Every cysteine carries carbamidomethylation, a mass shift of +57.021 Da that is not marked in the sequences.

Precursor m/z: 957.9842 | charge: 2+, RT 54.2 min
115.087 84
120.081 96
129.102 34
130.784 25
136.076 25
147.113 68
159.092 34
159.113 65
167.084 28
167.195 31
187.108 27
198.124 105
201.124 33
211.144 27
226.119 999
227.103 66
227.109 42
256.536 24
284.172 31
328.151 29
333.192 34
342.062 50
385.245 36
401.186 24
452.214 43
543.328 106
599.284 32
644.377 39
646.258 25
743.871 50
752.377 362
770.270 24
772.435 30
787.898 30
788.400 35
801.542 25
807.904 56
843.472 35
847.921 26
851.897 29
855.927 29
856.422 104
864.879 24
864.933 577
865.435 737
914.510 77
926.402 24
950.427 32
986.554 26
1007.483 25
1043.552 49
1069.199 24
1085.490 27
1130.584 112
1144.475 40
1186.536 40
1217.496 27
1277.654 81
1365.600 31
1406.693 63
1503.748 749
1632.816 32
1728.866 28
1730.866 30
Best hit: SVPQPEFSEAAQTPLWK (confident, 99%)
Modifications: none
Formula: C88H131N21O27
Calculated mass: 1913.9523 Da
Precursor mass error: +0.8 ppm
From protein: PML-RARA-regulated adapter molecule 1 (PRAM1, Q96QH2)
Precursor neutral mass: 1913.954 Da
Ion assignments: 147.113 [y1]; 333.192 [y2]; 543.328 [y4]; 644.377 [y5]; 772.435 [y6]; 843.472 [y7]; 914.510 [y8]; 1043.552 [y9]; 1130.584 [y10]; 1277.654 [y11]; 1406.693 [y12]; 1503.748 [y13]; 752.377 [y13^2+]; 1728.866 [y15]; 864.933 [y15^2+]; 187.108 [b2]; 129.102 [y1-18]; 743.871 [y13-17^2+]; 855.927 [y15-18^2+]; 856.422 [y15-17^2+]; 159.113 [a2]; 198.124 [internal PQ-28]; 211.144 [internal PL]; 226.119 [internal PQ]; 227.103 [internal PE]; 452.214 [internal PQPE]; 599.284 [internal PQPEF]; 120.081 [F immonium]; 159.092 [W immonium]; 865.435 [y15^2+ M+1]

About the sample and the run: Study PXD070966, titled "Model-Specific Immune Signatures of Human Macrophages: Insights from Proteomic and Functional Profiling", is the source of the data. This one is from Homo sapiens. Sample conditions: material: PBMC-derived macrophages; treatment: untreated; time: 48 h; medium: RPMI-1640 with 5% human serum and M-CSF. The sample was digested using trypsin. Acquisition details: instrument Orbitrap Exploris 480, fragmentation HCD.